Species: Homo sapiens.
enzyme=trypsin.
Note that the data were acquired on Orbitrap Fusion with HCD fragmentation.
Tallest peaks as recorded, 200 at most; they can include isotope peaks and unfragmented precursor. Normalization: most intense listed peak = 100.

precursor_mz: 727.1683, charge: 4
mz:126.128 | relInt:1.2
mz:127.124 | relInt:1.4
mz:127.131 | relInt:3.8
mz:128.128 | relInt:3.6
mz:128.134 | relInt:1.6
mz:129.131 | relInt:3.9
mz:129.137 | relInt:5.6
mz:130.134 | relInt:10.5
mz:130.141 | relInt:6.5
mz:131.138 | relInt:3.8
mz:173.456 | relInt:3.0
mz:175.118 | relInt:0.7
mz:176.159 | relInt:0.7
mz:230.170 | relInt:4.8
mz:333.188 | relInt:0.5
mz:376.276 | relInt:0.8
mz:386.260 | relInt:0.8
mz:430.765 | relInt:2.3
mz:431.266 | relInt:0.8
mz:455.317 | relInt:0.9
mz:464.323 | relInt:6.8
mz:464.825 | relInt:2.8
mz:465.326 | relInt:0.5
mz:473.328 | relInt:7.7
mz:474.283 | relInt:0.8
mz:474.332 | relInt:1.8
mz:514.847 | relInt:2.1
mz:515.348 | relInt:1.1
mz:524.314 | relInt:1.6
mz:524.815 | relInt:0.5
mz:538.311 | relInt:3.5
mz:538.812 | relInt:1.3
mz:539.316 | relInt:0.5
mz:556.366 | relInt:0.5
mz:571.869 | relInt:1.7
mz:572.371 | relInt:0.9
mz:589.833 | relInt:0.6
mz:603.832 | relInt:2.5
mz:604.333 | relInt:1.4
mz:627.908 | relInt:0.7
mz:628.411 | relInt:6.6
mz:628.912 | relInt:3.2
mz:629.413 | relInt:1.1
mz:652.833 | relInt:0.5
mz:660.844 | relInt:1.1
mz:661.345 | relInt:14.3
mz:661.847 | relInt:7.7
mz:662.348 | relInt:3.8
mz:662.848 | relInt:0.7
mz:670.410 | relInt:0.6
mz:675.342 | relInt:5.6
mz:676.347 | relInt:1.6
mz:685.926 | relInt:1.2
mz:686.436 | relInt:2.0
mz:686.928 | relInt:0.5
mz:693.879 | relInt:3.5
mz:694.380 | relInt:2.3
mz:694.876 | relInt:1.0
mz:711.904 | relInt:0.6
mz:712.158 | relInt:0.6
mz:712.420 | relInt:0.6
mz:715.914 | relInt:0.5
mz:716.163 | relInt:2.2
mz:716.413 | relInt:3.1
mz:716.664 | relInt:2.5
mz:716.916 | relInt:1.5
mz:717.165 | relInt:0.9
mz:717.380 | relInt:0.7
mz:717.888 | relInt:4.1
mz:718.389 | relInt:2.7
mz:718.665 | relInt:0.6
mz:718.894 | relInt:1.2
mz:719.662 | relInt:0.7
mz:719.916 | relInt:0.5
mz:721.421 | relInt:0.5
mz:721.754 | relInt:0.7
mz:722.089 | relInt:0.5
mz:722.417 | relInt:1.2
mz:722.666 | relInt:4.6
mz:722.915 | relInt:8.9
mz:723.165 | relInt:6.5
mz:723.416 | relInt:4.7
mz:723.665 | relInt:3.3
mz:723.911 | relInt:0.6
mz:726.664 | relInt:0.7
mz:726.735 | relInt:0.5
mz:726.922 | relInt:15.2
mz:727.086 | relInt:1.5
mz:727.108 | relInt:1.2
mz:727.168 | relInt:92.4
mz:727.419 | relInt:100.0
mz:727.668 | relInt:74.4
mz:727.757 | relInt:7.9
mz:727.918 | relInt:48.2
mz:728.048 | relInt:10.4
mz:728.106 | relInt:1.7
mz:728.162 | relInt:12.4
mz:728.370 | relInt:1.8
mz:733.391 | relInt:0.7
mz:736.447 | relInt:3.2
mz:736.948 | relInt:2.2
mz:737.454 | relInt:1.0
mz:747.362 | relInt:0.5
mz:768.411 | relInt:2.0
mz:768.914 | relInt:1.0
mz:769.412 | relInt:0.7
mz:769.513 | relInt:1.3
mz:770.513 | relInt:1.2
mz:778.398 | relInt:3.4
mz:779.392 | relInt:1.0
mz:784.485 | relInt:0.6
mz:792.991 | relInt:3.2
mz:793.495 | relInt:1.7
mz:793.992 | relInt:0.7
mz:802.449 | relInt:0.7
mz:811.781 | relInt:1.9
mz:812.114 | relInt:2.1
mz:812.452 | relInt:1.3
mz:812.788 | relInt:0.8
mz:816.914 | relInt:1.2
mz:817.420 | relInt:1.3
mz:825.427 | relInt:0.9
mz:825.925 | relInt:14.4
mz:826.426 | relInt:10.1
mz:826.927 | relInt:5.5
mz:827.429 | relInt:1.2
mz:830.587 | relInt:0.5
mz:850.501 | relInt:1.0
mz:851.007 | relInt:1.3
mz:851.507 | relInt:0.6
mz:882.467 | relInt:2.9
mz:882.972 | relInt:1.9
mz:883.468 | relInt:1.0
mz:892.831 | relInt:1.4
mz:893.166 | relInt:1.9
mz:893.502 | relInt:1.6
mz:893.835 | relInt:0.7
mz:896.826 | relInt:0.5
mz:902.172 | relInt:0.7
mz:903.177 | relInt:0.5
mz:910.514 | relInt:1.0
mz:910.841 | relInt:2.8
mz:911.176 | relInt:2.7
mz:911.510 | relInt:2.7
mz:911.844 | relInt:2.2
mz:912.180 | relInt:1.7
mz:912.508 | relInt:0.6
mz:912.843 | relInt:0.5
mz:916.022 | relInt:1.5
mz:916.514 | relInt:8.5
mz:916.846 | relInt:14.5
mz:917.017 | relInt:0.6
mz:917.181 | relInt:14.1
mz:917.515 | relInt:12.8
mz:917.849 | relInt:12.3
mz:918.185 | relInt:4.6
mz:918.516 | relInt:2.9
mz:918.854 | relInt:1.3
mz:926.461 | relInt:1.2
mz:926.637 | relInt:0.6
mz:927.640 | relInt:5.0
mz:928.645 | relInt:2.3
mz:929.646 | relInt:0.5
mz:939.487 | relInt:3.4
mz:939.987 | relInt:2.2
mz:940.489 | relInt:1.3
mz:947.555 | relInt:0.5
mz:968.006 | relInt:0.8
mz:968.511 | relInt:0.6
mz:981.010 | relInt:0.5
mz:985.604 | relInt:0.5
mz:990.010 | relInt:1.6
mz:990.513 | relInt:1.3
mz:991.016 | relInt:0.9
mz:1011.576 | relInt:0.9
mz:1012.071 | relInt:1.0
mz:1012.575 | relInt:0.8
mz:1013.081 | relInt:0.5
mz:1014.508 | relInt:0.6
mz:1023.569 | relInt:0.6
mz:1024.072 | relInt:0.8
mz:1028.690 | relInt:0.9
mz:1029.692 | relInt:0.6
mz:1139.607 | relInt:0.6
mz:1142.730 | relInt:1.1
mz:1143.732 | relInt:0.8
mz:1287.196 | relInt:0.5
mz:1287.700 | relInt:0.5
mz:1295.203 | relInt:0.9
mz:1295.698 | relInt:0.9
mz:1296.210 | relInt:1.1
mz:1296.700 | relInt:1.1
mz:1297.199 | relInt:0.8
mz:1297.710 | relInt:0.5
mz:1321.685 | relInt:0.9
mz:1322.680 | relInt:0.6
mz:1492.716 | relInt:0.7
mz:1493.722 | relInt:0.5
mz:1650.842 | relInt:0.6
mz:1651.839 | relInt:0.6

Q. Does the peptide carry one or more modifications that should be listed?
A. Yes, the peptide carries a TMT 6/10/11-plex tag on the N-terminus, a TMT 6/10/11-plex tag on K2, a TMT 6/10/11-plex tag on K16 and a TMT 6/10/11-plex tag on K18.

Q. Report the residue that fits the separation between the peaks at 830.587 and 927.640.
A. Peak-to-peak difference 97.053; matches proline (P), residue mass 97.053.

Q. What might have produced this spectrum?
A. {"[+229.1629]-GK[+229.1629]SESQMDITDINTPK[+229.1629]PK[+229.1629]": "99%"}

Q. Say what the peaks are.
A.
reporter 126.13
reporter 127.12
reporter 127.13
reporter 128.13
reporter 128.13
reporter 129.13
reporter 129.14
reporter 130.13
reporter 130.14
reporter 131.14
intact tag 230.17
y1 376.28
b4^2+ 430.77
b4^2+ M+1 431.27
y2-H2O 455.32
y4^2+ 464.32
y4^2+ M+1 464.83
y4^2+ M+2 465.33
y2 473.33
b5^2+ 474.28
y2 M+1 474.33
y5^2+ 514.85
y5^2+ M+1 515.35
b6^2+ 538.31
b6^2+ M+1 538.81
b6^2+ M+2 539.32
int TPK[+229.1629] 556.37
y6^2+ 571.87
y6^2+ M+1 572.37
b7^2+ 603.83
b7^2+ M+1 604.33
y7^2+ 628.41
y7^2+ M+1 628.91
y7^2+ M+2 629.41
b8-NH3^2+ 652.83
b8^2+ 661.35
b8^2+ M+1 661.85
b8^2+ M+2 662.35
b8^2+ M+3 662.85
int NTPK[+229.1629] 670.41
y8^2+ 685.93
b9^2+ 717.89
b9^2+ M+1 718.39
b9^2+ M+2 718.89
prec-H2O^4+ 722.67
prec-NH3^4+ 722.92
prec-NH3^4+ M+1 723.17
prec-NH3^4+ M+2 723.42
prec-NH3^4+ M+3 723.67
prec^4+ 727.17
prec^4+ M+1 727.42
prec^4+ M+2 727.67
prec^4+ M+3 727.92
y9^2+ 736.45
y9^2+ M+1 736.95
y9^2+ M+2 737.45
b10^2+ 768.41
b10^2+ M+1 768.91
b10^2+ M+2 769.41
y10-NH3^2+ 784.49
y10^2+ 792.99
y10^2+ M+1 793.50
y10^2+ M+2 793.99
b16^3+ 811.78
b16^3+ M+1 812.11
b16^3+ M+2 812.45
b16^3+ M+3 812.79
b11-H2O^2+ 816.91
b11-H2O^2+ M+1 817.42
b11^2+ 825.93
b11^2+ M+1 826.43
b11^2+ M+2 826.93
b11^2+ M+3 827.43
y3 830.59
y11^2+ 850.50
y11^2+ M+1 851.01
y11^2+ M+2 851.51
b12^2+ 882.47
b12^2+ M+1 882.97
b12^2+ M+2 883.47
y12^2+ 916.02
y4 927.64
y4 M+1 928.65
y4 M+2 929.65
b13^2+ 939.49
b13^2+ M+1 939.99
b13^2+ M+2 940.49
b5 947.56
b14-H2O^2+ 981.01
b14^2+ 990.01
b14^2+ M+1 990.51
b14^2+ M+2 991.02
y14^2+ 1023.57
y14^2+ M+1 1024.07
y5 1028.69
y5 M+1 1029.69
y6 1142.73
y6 M+1 1143.73
b8 1321.69
b8 M+1 1322.68
b11 1650.84
b11 M+1 1651.84

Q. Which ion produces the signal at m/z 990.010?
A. The ion b14^2+ accounts for m/z 990.010: the first 14 residues (GKSESQMDITDINT), charge 2+.

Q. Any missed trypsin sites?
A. Number missed: 1, directly after K2.

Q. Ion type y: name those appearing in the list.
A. y1, y2, y3, y4, y5, y6, y7, y8, y9, y10, y11, y12 and y14.

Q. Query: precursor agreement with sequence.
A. Calculated m/z: 727.1673; error: +1.3 ppm.